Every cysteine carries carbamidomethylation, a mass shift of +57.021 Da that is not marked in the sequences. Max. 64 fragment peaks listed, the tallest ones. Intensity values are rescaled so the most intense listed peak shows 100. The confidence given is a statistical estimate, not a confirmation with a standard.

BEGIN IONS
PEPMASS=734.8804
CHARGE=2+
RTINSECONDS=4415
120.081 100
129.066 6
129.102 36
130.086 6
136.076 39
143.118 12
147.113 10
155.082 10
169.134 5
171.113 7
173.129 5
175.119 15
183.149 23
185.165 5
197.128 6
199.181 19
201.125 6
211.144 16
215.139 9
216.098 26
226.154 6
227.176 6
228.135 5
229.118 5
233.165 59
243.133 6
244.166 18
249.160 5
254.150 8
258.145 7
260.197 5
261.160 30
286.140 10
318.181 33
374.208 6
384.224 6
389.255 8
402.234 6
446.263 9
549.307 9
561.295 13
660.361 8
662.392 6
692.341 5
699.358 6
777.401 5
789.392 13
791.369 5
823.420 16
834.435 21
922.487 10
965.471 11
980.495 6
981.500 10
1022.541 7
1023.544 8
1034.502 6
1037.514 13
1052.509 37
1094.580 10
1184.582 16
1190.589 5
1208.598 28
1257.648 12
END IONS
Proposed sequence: FLGVSMGDIFGTPK 99%
Modified residues: none; Precursor error: +2.1 ppm; Explained intensity: 54%; Backbone bonds with an ion: 11 of 13; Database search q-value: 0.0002; Residues whose order the peaks leave open: F1-L2, G11-T12
Annotation: 120.08 [F immonium] | 129.10 [y1-H2O] | 130.09 [y1-NH3] | 143.12 [internal LG-CO] | 147.11 [y1] | 171.11 [internal LG] | 201.13 [internal DI-CO] | 226.15 [y2-H2O] | 229.12 [internal DI] | 233.17 [a2] | 244.17 [y2] | 261.16 [b2] | 286.14 [internal GDI] | 318.18 [b3] | 384.22 [y4-H2O] | 402.23 [y4] | 549.31 [y5] | 662.39 [y6] | 692.34 [b7] | 834.44 [y8] | 965.47 [y9] | 1034.50 [y10-H2O] | 1052.51 [y10] | 1190.59 [y12-H2O] | 1208.60 [y12]

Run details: Sample details: organism: Metallosphaera javensis; material: whole cells; treatment: none (host monoculture). Cleavage enzyme: trypsin. Instrument = Orbitrap Exploris 480; fragmentation = HCD.